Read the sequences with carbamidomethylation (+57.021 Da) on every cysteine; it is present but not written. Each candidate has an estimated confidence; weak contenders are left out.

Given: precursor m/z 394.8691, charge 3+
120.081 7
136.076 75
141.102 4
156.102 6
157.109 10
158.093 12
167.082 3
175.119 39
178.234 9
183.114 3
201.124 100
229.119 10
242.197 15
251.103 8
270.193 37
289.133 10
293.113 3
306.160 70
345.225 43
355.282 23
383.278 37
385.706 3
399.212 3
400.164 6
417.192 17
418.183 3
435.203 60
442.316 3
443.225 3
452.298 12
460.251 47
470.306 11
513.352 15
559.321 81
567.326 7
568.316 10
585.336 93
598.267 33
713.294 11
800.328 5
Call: RLLSDYEMR
Confidence: 99%
Precursor mass error: -0.7 ppm
Share of listed intensity explained: 72%
Backbone bonds with an ion: 7 of 8
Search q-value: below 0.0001
From protein: CCR4-NOT transcription complex subunit 1 (LOC113504324, A0A7E5WNX7)
Position in protein: 1518-1526
Protein's organism: Trichoplusia ni
Precursor neutral mass: 1181.585 Da
Order not fixed by the main ion series: R1-L2
Fragment annotation: 136.076 -> imm Y; 157.109 -> y(1)-H2O; 158.093 -> y(1)-NH3; 175.119 -> y(1); 183.114 -> internal-LS-H2O; 201.124 -> internal-LS; 242.197 -> a(2); 270.193 -> b(2); 289.133 -> y(2)-NH3; 293.113 -> internal-YE; 306.160 -> y(2); 355.282 -> a(3); 383.278 -> b(3); 417.192 -> y(3)-H2O; 435.203 -> y(3); 442.316 -> a(4); 452.298 -> b(4)-H2O; 470.306 -> b(4); 567.326 -> b(5)-H2O; 585.336 -> b(5); 598.267 -> y(4); 713.294 -> y(5); 800.328 -> y(6)

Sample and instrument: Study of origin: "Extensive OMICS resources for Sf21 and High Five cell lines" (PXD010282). The study covers Spodoptera frugiperda and Trichoplusia ni. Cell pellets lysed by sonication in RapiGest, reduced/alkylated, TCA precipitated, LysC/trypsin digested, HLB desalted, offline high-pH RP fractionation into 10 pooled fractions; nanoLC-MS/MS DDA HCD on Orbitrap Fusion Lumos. Cleaved with trypsin. The software merged each recognised isotope cluster into one peak at charge 1.